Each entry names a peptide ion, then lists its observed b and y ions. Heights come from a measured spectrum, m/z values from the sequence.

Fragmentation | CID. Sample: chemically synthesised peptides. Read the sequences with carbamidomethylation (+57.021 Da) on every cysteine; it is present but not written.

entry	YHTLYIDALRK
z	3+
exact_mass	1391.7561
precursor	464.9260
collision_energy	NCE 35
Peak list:
(546.824,100) <y9(2+)>
(453.721,74) <b7(2+)>
(301.130,71) <b2>
(602.362,64) <y5>
(244.171,45) <y4(2+)>
(678.325,28) <b5>
(487.335,24) <y4>
(615.354,24) <y10(2+)>
(416.298,21) <y3>
(496.300,14) <y8(2+)>
(358.227,12) <y6(2+)>
(715.446,11) <y6>
(623.833,10) <b10(2+)>
(439.758,9) <y7(2+)>
(303.214,8) <y2>
(906.436,8) <b7>
(515.261,5) <b4>
(878.509,5) <y7>
(402.177,4) <b3>
(489.240,3) <b8(2+)>
(791.409,3) <b6>
(147.113,2) <y1>
(339.666,2) <b5(2+)>
(396.208,2) <b6(2+)>
(201.592,1) <b3(2+)>

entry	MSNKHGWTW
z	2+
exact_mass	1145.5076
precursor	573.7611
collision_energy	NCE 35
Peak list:
(471.716,100) <b8(2+)>
(841.377,55) <b7>
(306.145,47) <y2>
(508.241,33) <y8(2+)>
(464.725,32) <y7(2+)>
(686.305,29) <y5>
(942.425,28) <b8>
(205.097,21) <y1>
(928.442,17) <y7>
(333.123,12) <b3>
(655.298,12) <b6>
(814.399,12) <y6>
(407.703,11) <y6(2+)>
(1015.474,11) <y8>
(461.218,9) <b4>
(421.192,8) <b7(2+)>
(492.224,8) <y3>
(219.080,7) <b2>
(231.112,4) <b4(2+)>
(328.153,4) <b6(2+)>
(549.246,4) <y4>
(598.277,4) <b5>
(299.642,1) <b5(2+)>

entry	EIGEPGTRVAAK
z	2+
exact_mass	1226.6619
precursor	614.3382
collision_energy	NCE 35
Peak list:
(799.478,100) <y8>
(400.243,23) <y8(2+)>
(549.817,23) <y11(2+)>
(493.275,20) <y10(2+)>
(985.543,14) <y10>
(1081.564,9) <b11>
(429.198,7) <b4>
(1010.527,5) <b10>
(243.134,3) <b2>
(583.272,3) <b6>
(702.426,3) <y7>
(218.150,2) <y2>
(300.155,2) <b3>
(388.255,2) <y4>
(541.285,2) <b11(2+)>
(544.357,2) <y5>
(840.421,2) <b8>
(939.489,2) <b9>
(289.187,1) <y3>
(464.764,1) <y9(2+)>
(645.404,1) <y6>
(928.521,1) <y9>

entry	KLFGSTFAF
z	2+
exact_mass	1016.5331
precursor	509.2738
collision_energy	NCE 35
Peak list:
(852.461,100) <b8>
(166.086,34) <y1>
(781.424,33) <b7>
(426.734,20) <b8(2+)>
(237.123,17) <y2>
(776.361,15) <y7>
(389.255,12) <b3>
(533.308,12) <b5>
(485.239,11) <y4>
(629.293,10) <y6>
(242.186,6) <b2>
(634.356,6) <b6>
(384.192,4) <y3>
(446.276,4) <b4>
(391.216,2) <b7(2+)>
(572.271,2) <y5>

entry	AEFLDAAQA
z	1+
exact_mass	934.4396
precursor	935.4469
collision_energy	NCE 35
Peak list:
(846.399,100) <b8>
(718.341,95) <b7>
(647.304,33) <b6>
(735.367,12) <y7>
(576.266,9) <b5>
(475.215,3) <y5>
(588.299,3) <y6>
(348.155,2) <b3>
(461.239,2) <b4>

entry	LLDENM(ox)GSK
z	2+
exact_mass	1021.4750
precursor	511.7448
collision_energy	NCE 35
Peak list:
(796.314,100) <y7>
(227.175,22) <b2>
(681.287,9) <y6>
(455.203,7) <y8(2+)>
(552.245,7) <y5>
(342.202,5) <b3>
(909.398,5) <y8>
(471.245,4) <b4>
(732.323,3) <b6>
(291.166,2) <y3>
(398.661,2) <y7(2+)>
(438.202,2) <y4>